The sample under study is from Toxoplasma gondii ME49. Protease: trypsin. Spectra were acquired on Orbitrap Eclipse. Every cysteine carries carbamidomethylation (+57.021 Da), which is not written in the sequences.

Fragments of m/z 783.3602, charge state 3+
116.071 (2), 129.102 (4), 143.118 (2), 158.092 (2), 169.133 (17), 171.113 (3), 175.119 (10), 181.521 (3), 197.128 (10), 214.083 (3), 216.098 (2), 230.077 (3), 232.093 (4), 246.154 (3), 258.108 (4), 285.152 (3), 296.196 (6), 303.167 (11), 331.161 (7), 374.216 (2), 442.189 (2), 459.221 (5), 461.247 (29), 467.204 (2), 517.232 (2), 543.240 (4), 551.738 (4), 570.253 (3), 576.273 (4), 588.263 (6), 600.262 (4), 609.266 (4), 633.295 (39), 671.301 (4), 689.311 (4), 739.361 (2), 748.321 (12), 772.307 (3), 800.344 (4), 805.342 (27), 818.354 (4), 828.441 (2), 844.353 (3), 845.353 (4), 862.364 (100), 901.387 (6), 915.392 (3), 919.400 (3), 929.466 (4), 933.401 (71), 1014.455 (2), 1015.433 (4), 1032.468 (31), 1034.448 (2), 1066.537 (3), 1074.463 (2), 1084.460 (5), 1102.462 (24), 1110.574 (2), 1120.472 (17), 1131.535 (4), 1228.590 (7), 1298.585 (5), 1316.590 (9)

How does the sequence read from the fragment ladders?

The neutral mass of the precursor (m/z 783.3602, 3+) is 2347.059 Da.

The y ladder begins at 19.018 (water plus a proton) and is read from the C-terminus:
y1 175.119: +156.101 = R
y2 246.154: +71.035 = A
y3 374.216: +128.062 = Q
y4 461.247: +87.031 = S
y5 576.273: +115.026 = D
y6 633.295: +57.022 = G
y7 748.321: +115.026 = D
y8 805.342: +57.021 = G
y9 862.364: +57.022 = G
y10 933.401: +71.037 = A
y11 1032.468: +99.067 = V
y12 1131.535: +99.067 = V
y13 1228.590: +97.055 = P
Gap between the last y ion and the whole peptide (MH+): 1119.48 = a gap that this step does not resolve

From a start of one proton (1.007), the b ions read from the N-terminal end:
b? 232.093: +231.086 = possibly A + C(+57.02) (order not shown)
b? 331.161: +99.068 = V
b? 459.221: +128.060 = Q
b? 588.263: +129.042 = E
b? 689.311: +101.048 = T
b? 818.354: +129.043 = E
b? 919.400: +101.046 = T
b? 1120.472: +201.072 = possibly N + S (order not shown)
b? 1316.590: +196.118 = possibly P + V (order not shown)

Reading, N- to C-terminus: (231.086 Da)VQETET(201.072 Da)PVVAGGDGDSQAR (unresolved stretches are given as masses).

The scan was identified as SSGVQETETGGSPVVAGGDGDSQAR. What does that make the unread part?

- SSG: calculated 231.086, observed 231.086
- GGS: calculated 201.075, observed 201.072
Total: 2347.052 Da calculated, 2347.059 Da from the precursor.

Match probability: 99%
Fragment ions: 143.118: internal-VA-CO, 158.092: y1-NH3, 169.133: internal-PV-CO, 171.113: internal-VA, 175.119: y1, 197.128: internal-PV, 214.083: b3-H2O, 216.098: internal-SQ, 230.077: internal-GGD, 232.093: b3, 246.154: y2, 258.108: internal-QE, 296.196: internal-PVV, 303.167: a4, 331.161: b4, 374.216: y3, 442.189: b5-NH3, 459.221: b5, 461.247: y4, 467.204: y10++, 570.253: b6-H2O, 576.273: y5, 588.263: b6, 633.295: y6, 671.301: b7-H2O, 689.311: b7, 748.321: y7, 800.344: b8-H2O, 805.342: y8, 818.354: b8, 844.353: y9-H2O, 862.364: y9, 901.387: b9-H2O, 915.392: y10-H2O, 919.400: b9, 933.401: y10, 1014.455: y11-H2O, 1015.433: b11-H2O, 1032.468: y11, 1102.462: b12-H2O, 1120.472: b12, 1131.535: y12, 1228.590: y13, 1298.585: b14-H2O, 1316.590: b14